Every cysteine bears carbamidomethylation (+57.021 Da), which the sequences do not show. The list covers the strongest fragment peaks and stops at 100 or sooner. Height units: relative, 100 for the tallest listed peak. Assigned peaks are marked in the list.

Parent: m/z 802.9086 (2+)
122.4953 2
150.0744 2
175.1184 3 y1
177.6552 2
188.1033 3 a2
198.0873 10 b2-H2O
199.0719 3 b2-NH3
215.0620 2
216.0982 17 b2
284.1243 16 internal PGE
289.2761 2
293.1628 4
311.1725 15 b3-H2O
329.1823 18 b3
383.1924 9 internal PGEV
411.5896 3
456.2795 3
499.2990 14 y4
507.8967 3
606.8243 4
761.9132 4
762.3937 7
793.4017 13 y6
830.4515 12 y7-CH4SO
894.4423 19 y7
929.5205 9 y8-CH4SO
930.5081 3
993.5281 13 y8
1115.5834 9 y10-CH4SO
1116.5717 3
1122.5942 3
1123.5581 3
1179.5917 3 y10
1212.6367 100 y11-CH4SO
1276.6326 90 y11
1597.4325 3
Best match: QSLPGEVTFM(+15.99)PLNR (firm)
Formula: C70H113N19O22S
Calculated mass: 1603.8028 Da
Precursor mass error: -0.1 ppm
Matched intensity: 88%
Order taken from the database: Q1-S2, G5-E6, F9-M10, P11-N13

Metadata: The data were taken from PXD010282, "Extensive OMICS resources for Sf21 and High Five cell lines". Species in the dataset: Spodoptera frugiperda and Trichoplusia ni. The sample: strain: High Five; material: cells; extract: tryptic peptides, high pH reversed-phase prefractionated; method: MaxQuant Andromeda peak list, HCD FTMS. Peptides were produced with trypsin as the protease. Note that fragments of known charge are reported as if singly charged.